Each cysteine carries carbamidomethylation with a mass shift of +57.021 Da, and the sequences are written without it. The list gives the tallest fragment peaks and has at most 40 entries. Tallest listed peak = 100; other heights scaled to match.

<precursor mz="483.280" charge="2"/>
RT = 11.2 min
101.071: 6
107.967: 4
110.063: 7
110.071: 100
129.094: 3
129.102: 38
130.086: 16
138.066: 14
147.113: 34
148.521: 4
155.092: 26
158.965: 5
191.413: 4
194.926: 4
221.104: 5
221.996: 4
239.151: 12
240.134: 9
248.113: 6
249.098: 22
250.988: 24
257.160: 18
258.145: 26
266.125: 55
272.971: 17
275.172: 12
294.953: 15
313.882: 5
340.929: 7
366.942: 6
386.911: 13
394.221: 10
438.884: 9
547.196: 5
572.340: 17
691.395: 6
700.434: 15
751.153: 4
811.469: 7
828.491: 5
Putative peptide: HQKPSIQK, 99%
PTMs: none | Elemental formula: C42H72N14O12 | Cleavages seen: 5 of 7 | Precursor neutral mass: 964.545 Da | Stretches of unproven order: P4-I6
What each peak is: 110.07 is immonium H, 266.13 is b2+, 129.10 is y1-H2O+, 147.11 is y1+, 258.15 is y2-NH3+, 249.10 is b2-NH3+, 257.16 is y2-H2O+, 572.34 is y5+, 130.09 is y1-NH3+, 700.43 is y6+, 275.17 is y2+, 394.22 is b3+, 811.47 is y7-NH3+, 248.11 is b2-H2O+, 691.40 is b6+, 101.07 is immonium Q, 828.49 is y7+

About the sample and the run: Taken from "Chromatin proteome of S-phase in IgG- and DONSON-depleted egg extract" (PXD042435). Organism(s): Xenopus laevis. Sample details: material: egg extract replicating chromatin; fraction: band 09. Proteins were cut into peptides with trypsin. The mass spectrometer was Orbitrap Fusion Lumos.